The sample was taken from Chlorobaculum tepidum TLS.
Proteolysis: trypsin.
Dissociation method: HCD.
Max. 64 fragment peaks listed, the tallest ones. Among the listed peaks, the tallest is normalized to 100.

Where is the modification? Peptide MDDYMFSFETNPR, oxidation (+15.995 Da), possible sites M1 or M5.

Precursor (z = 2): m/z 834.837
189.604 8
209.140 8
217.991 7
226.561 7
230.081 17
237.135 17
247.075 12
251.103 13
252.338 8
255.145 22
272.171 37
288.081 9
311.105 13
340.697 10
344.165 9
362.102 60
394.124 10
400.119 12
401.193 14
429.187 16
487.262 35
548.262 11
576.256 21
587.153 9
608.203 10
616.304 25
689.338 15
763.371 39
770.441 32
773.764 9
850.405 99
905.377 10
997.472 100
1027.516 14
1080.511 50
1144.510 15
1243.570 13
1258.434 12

With the modification on M5 there is a fit to b2 at 247.075, b3 at 362.102 and y9 at 1144.510; with it on M1 there is not. The site turns out to be M5: MDDYM(+15.99)FSFETNPR.

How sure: near certain
Peak annotations:
247.075  b2
255.145  y2-NH3
272.171  y2
311.105  internal YM(+15.99)
362.102  b3
394.124  internal DDY
487.262  y4
608.203  b5-CH4SO
616.304  y5
763.371  y6
850.405  y7
997.472  y8
1080.511  y9-CH4SO
1144.510  y9
1243.570  y10-CH4SO